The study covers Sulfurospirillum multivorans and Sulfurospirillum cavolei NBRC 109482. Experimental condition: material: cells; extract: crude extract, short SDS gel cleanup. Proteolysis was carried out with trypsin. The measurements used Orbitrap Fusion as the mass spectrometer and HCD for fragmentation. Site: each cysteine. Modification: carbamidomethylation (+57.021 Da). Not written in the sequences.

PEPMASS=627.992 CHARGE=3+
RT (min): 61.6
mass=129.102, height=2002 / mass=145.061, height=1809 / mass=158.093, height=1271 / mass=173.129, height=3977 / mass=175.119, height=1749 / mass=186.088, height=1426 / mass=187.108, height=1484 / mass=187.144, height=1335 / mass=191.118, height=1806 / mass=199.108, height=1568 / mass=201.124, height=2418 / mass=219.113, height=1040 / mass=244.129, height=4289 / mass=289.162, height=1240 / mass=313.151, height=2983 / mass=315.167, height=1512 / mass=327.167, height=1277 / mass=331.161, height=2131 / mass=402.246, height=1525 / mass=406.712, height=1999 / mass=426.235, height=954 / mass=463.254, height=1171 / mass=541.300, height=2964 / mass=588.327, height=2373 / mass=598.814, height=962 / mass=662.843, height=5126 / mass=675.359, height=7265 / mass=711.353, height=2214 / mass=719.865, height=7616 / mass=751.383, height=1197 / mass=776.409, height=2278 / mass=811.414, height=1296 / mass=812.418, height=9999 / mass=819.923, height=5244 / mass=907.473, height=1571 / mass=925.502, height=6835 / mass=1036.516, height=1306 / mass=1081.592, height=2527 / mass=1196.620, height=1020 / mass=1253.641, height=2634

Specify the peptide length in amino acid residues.
Residues: 18.

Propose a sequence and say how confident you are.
{"SGVSLNAGDGVIHSWLNR": "99%"}

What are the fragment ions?
b2 145.061, y1-NH3 158.093, internal SL-CO 173.129, y1 175.119, internal NA 186.088, internal VS 187.108, internal SL 201.124, b3 244.129, y2 289.162, b4-H2O 313.151, internal SLN 315.167, b4 331.161, y3 402.246, y6++ 406.712, b5-H2O 426.235, y7++ 463.254, y9++ 541.300, y4 588.327, y10++ 598.814, y12++ 662.843, y5 675.359, y13-NH3++ 711.353, y13++ 719.865, y14++ 776.409, y15-NH3++ 811.414, y6 812.418, y15++ 819.923, y7 925.502, y9 1081.592, y10 1196.620, y11 1253.641

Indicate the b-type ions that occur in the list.
b2, b3 and b4.

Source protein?
Aconitate hydratase B (acnB, A0AA86AM91, Sulfurospirillum multivorans), residues 459 to 476.